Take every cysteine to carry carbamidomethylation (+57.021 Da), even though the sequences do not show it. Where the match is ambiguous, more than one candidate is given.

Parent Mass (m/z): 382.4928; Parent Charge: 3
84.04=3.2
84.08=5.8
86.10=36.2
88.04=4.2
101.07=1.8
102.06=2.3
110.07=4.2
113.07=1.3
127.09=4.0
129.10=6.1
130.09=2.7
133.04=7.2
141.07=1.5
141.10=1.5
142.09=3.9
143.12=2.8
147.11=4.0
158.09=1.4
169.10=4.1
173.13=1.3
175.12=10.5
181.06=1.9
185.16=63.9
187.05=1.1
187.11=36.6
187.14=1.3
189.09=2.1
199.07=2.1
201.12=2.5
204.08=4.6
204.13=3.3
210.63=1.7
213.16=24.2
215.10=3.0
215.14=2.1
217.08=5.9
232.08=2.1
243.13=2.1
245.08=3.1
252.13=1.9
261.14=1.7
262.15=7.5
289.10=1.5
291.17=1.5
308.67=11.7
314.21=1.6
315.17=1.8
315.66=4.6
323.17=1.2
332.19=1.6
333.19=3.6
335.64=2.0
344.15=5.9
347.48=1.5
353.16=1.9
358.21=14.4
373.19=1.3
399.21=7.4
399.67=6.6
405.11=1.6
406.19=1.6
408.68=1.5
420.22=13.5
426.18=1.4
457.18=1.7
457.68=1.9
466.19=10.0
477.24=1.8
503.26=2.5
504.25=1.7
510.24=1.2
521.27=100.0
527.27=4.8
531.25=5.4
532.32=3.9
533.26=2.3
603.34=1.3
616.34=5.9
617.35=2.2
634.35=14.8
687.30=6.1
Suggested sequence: DVDECQHSR, high, 99%
Modifications: only the fixed ones
Elemental formula: C43H68N16O19S
Monoisotopic mass: 1144.4567 Da
Mass error: -0.1 ppm
Bonds covered: 7 of 8
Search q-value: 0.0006
Order not fixed by the main ion series: D1-V2
Assigned peaks: [(175.12, "y1 +R"), (262.15, "y2 +S"), (399.21, "y3 +H"), (527.27, "y4 +Q"), (687.30, "y5 +C"), (344.15, "y5^2"), (408.68, "y6^2 +E"), (466.19, "y7^2 +D"), (215.10, "b2 +DV"), (158.09, "y1-NH3"), (510.24, "y4-NH3"), (335.64, "y5-NH3^2"), (399.67, "y6-H2O^2"), (457.18, "y7-H2O^2"), (457.68, "y7-NH3^2"), (88.04, "a1"), (187.11, "a2"), (405.11, "internal DEC"), (84.04, "imm. E-H2O"), (101.07, "imm. Q"), (102.06, "imm. E"), (110.07, "imm. H"), (133.04, "imm. C(cam)")]

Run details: Species in the dataset: Bos taurus and Mus musculus. Experimental condition: material: lung tissue; extract: DCP-Bio1 pull-down of cysteine-sulfenylated proteins. Peptides were produced with trypsin as the protease. What were the spectra measured on? Q Exactive Plus.